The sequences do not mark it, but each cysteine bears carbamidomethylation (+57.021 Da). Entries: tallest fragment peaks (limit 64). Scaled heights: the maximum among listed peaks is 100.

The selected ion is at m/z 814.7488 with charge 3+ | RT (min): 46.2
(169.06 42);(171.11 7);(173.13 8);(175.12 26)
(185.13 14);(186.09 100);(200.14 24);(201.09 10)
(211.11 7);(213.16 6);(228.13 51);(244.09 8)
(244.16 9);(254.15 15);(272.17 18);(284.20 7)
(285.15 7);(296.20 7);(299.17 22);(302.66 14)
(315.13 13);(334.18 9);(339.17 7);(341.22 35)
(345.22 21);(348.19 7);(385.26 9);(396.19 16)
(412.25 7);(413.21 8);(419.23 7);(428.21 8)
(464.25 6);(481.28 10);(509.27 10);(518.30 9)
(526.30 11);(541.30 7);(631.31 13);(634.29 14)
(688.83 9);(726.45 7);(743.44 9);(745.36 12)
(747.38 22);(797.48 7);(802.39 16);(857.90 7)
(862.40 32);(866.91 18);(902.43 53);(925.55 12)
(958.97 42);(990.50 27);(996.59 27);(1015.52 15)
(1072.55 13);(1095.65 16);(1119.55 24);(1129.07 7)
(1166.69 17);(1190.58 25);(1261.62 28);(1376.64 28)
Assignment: GQINLLAENLDAAEKDLCEAVR (confidence 99%)
PTMs: only the fixed ones
Molecular formula: C102H172N30O37S
Theoretical neutral mass: 2441.2220 Da
Precursor mass error: +1.0 ppm
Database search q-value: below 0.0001
Taxon: Echinococcus multilocularis
Measured neutral mass: 2441.225 Da
Ion assignments: 169.06 b2-NH3, 171.11 int AV, 175.12 y1, 185.13 int LA, 186.09 b2, 200.14 int IN-CO, 201.09 int AE, 228.13 int IN, 244.09 int EN, 299.17 b3, 315.13 int AEN, 341.22 int INL, 396.19 b4-NH3, 412.25 int NLLA, 413.21 b4, 428.21 int LAEN, 509.27 b5-NH3, 526.30 b5, 631.31 y11^2+, 634.29 y5, 688.83 y12^2+, 745.36 y13^2+, 747.38 y6, 802.39 y14^2+, 857.90 y15-H2O^2+, 862.40 y7, 866.91 y15^2+, 902.43 y16^2+, 958.97 y17^2+, 990.50 y8, 1015.52 y18^2+, 1072.55 y19^2+, 1119.55 y9, 1129.07 y20^2+, 1190.58 y10, 1261.62 y11, 1376.64 y12

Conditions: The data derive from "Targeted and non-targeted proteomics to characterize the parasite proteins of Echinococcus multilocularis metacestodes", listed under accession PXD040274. The specimen is from Echinococcus multilocularis. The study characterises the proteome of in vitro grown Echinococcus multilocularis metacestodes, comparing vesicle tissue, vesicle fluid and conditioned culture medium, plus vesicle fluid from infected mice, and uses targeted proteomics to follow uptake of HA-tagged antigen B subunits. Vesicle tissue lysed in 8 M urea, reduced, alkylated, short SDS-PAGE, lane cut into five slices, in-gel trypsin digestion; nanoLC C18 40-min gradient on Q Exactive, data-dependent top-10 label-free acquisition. The sample: material: metacestode vesicle tissue; method: nanoLC C18, Q Exactive, data-dependent label-free. Protease: trypsin. Method used for fragmentation: HCD.